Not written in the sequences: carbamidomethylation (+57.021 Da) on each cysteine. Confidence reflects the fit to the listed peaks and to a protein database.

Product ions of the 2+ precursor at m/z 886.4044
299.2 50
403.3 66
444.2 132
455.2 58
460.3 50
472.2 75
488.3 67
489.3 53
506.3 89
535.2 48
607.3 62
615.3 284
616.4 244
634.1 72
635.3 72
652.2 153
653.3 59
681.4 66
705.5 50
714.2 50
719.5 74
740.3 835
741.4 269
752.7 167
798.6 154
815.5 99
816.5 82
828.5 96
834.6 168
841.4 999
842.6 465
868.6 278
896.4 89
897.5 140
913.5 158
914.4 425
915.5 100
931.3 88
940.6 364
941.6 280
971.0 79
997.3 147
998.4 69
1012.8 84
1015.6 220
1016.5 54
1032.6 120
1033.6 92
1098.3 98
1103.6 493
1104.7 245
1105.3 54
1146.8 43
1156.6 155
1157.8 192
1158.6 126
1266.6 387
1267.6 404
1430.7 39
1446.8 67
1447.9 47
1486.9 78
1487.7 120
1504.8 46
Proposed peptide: NGNGYYYVTPNSDTAK[Label:13C(6)15N(2)] - 90%
Precursor mass error: +0.1 ppm | Residues the ladder does not order: N1-Y5, P10-K16
Explained peaks:
| m/z | ion |
|---|---|
| 740.3 | y7 |
| 841.4 | y8 +T |
| 940.6 | y9 +V |
| 1103.6 | y10 +Y |
| 1266.6 | y11 +Y |
| 634.1 | y11++ |
| 506.3 | b5 |
| 931.3 | b8 +YYV |
| 488.3 | b5-H2O |
| 652.2 | b6-NH3 |
| 913.5 | b8-H2O |
| 914.4 | b8-NH3 |
| 653.3 | b6-NH3 iso1 |
| 741.4 | y7 iso1 |
| 842.6 | y8 iso1 |
| 915.5 | b8-NH3 iso1 |
| 941.6 | y9 iso1 |
| 1104.7 | y10 iso1 |

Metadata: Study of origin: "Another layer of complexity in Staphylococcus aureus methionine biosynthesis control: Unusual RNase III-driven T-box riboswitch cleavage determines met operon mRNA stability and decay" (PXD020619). Species of origin: Staphylococcus aureus subsp. aureus str. Newman. Sample details: strain: Newman; material: cells; medium: chemically defined medium without methionine; treatment: methionine addition after methionine deprivation; dose: 10 mM methionine. Enzyme used for proteolysis: trypsin. MS2 resolution: low (0.5 m/z tolerance).